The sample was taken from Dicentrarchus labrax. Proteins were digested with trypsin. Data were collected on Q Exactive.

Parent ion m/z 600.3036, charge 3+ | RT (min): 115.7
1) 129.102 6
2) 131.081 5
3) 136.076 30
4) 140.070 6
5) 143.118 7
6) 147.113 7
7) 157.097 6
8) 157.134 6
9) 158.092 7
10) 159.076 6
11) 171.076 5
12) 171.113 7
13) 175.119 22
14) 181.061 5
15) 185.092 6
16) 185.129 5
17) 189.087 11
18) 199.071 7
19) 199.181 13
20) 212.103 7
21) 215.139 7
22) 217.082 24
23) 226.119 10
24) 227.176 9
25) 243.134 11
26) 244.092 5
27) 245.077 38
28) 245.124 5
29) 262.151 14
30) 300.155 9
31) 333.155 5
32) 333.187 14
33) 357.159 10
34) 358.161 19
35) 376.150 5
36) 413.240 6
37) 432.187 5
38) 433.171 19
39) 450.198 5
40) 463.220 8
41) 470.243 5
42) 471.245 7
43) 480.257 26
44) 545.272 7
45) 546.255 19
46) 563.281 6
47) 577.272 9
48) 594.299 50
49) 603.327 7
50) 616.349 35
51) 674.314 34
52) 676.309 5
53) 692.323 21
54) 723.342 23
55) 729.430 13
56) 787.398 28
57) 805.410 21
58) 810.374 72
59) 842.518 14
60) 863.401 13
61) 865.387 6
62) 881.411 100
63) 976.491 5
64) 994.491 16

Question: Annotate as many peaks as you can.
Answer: y1 (175.119), y2 (262.151), y3 (333.187), y4 (480.257), y5 (594.299), y6 (723.342), y7 (810.374), y8 (881.411), y9 (994.491), b4 (450.198), b5 (563.281), b6 (692.323), b7 (805.410), y1-NH3 (158.092), y2-NH3 (245.124), y5-NH3 (577.272), y8-H2O (863.401), y9-H2O (976.491), b2-H2O (212.103), b3-NH3 (376.150), b4-H2O (432.187), b4-NH3 (433.171), b5-H2O (545.272), b5-NH3 (546.255), b6-H2O (674.314), b7-H2O (787.398), internal AS-CO (131.081), internal GL-CO (143.118), internal IA-CO (157.134), internal AS (159.076), internal GL (171.113), internal IA (185.129), internal SE-CO (189.087), internal SE-H2O (199.071), internal LI-CO (199.181), internal LE-CO (215.139), internal SE (217.082), internal LI (227.176), internal LE (243.134), internal EN (244.092), internal GLE (300.155), internal NFA (333.155), internal GLEL (413.240), internal YGLE (463.220), immonium Y (136.076)

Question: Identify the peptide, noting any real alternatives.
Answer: QTYGLELIASENFASR (secure, 99%)

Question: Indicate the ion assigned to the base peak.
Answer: The identity of the m/z 881.411 peak is y8: the last 8 residues (ASENFASR), charge 1+.